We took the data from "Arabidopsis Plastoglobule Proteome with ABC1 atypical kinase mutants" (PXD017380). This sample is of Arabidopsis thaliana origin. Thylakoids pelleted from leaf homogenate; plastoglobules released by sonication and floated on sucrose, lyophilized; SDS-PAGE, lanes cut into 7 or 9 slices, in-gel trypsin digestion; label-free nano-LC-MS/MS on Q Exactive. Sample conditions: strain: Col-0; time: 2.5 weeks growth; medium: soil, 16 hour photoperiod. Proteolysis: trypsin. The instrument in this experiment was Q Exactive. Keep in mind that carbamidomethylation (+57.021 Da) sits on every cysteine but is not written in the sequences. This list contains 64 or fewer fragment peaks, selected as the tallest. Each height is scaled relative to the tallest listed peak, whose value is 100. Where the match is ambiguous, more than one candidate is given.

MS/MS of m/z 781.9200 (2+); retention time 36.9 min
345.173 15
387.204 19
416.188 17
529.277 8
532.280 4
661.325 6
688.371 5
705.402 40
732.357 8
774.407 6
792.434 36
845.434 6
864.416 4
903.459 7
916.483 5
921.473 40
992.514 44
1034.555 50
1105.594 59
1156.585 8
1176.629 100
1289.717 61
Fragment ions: y6 705.402; y7 792.434; y8 921.473; y9 1034.555; y10 1105.594; y11 1176.629; y12 1289.717; b3 387.204; b5 529.277; y6-NH3 688.371; y8-H2O 903.459
Likeliest peptide: ICIAALESPYALNK
Confidence in the match: 99%
Close rivals: n/a
Modified residues: only the fixed ones
Elemental formula: C70H115N17O21S
Calculated mass: 1561.8174 Da
Precursor error: +5.1 ppm
Matched intensity: 77%
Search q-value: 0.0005
Observed mass: 1561.825 Da
Order not fixed by the main ion series: I1-C2, P9-K14